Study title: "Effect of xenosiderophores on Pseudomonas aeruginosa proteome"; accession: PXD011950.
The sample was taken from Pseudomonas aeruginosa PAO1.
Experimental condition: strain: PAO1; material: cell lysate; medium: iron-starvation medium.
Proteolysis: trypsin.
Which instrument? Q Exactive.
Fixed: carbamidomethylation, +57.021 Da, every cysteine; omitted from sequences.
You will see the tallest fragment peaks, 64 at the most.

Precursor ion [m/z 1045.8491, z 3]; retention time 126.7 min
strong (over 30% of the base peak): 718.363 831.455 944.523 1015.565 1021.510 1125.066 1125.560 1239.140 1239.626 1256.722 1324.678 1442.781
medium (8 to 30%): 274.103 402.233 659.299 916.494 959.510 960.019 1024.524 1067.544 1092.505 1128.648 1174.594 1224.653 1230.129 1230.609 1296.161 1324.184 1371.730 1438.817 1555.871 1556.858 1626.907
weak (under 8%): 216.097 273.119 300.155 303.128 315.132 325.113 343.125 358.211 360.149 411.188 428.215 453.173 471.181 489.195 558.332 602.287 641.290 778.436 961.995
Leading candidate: GESSQGLEVDSESGFALADGALALLCRPTGK [high]
Modifications: only the fixed ones | Calculated mass: 3134.5190 Da | Precursor mass error: +2.1 ppm | Share of listed intensity explained: 74% | Precursor neutral mass: 3134.525 Da | Residues whose order the peaks leave open: G1-S3, S4-Q5, G6-L7, S11-E12, S13-F15, G20-A21, P28-K31
Peak assignments: internal SQ (216.097), internal SQG (273.119), b3 (274.103), internal GLE (300.155), internal SSQ (303.128), internal ADGA (315.132), b4-H2O (343.125), internal SSQG (360.149), y4 (402.233), internal QGLE (428.215), b5-H2O (471.181), b5 (489.195), y5 (558.332), b7-H2O (641.290), b7 (659.299), y6 (718.363), y15^2 (778.436), y7 (831.455), y8 (944.523), y19^2 (959.510), y19^2 iso1 (960.019), y9 (1015.565), y21^2 (1067.544), y22^2 (1125.066), y22^2 iso1 (1125.560), y10 (1128.648), y23^2 (1174.594), y24-H2O^2 (1230.129), y24-NH3^2 (1230.609), y24^2 (1239.140), y12 (1256.722), y26^2 (1324.184), y26^2 iso1 (1324.678), y13 (1371.730), y14 (1442.781), y15 (1555.871), y16 (1626.907)